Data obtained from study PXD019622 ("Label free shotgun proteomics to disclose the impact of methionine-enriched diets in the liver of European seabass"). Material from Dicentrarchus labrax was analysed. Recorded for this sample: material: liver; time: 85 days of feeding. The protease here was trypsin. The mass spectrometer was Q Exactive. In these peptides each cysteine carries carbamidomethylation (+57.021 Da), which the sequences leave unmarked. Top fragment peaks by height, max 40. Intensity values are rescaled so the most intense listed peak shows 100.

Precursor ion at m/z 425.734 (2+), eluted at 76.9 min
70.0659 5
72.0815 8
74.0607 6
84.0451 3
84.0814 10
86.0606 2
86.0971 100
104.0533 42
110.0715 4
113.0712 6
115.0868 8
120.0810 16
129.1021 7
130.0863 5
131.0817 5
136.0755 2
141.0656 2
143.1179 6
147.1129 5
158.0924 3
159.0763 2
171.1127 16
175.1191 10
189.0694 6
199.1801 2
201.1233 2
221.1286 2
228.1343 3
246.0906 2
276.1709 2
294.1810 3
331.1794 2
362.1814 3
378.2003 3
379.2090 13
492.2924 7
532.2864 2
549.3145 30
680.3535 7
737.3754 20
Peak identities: 175.1191: y1 +R, 379.2090: y3 +GF, 492.2924: y4 +L, 549.3145: y5 +G, 680.3535: y6 +M, 737.3754: y7 +G, 171.1127: b2 +LG, 158.0924: y1-NH3, 362.1814: y3-NH3, 532.2864: y5-NH3, 143.1179: a2, 189.0694: GM internal, 228.1343: GLG internal, 246.0906: GMG internal, 86.0971: imm L/I, 104.0533: imm M, 120.0810: imm F
Plausible peptides:
  LGMGLGFR | confident, 99%
PTMs: none | Backbone bonds with an ion: 6 of 7 | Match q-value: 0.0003 | Order not fixed by the main ion series: G6-F7